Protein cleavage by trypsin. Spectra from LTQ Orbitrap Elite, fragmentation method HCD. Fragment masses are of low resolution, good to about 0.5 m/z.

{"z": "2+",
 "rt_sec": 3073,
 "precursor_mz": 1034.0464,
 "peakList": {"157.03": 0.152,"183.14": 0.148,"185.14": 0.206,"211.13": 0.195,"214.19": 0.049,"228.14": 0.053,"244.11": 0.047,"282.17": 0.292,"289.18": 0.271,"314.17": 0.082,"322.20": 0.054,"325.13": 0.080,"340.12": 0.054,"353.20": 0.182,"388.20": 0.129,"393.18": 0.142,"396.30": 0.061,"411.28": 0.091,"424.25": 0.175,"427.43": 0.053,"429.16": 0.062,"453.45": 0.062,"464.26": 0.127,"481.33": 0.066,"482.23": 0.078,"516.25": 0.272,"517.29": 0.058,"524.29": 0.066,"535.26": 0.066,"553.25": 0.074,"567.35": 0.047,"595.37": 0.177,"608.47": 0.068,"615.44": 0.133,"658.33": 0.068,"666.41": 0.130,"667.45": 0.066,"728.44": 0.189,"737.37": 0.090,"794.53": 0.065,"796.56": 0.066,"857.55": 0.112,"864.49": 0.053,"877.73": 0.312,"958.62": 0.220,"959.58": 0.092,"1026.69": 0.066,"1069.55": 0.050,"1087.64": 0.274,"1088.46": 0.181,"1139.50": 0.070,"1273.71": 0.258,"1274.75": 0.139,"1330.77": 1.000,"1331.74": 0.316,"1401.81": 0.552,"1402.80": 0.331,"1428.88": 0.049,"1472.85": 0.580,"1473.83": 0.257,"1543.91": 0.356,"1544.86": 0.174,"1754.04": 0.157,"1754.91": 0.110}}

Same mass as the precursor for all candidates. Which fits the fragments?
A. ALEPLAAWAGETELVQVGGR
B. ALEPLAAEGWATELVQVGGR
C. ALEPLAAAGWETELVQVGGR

(C)
How many b and y ions match? 21 for A, 20 for B and 23 for C.

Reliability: very strong
Explained peaks: 289.18 y3, 388.20 y4, 516.25 y5, 615.44 y6, 728.44 y7, 857.55 y8, 958.62 y9, 1087.64 y10, 1273.71 y11, 1330.77 y12, 1401.81 y13, 1472.85 y14, 1543.91 y15, 1754.04 y17, 877.73 y17²⁺, 185.14 b2, 314.17 b3, 411.28 b4, 524.29 b5, 595.37 b6, 666.41 b7, 794.53 b9, 214.19 y2-H2O, 1069.55 y10-H2O, 535.26 y10-H2O²⁺, 393.18 b4-H2O, 567.35 a6, 737.37 b8 or y14²⁺, 517.29 y5 13C, 667.45 b7 13C, 959.58 y9 13C, 1088.46 y10 13C, 1274.75 y11 13C, 1331.74 y12 13C, 1402.80 y13 13C, 1473.83 y14 13C, 1544.86 y15 13C, 1754.91 y17 13C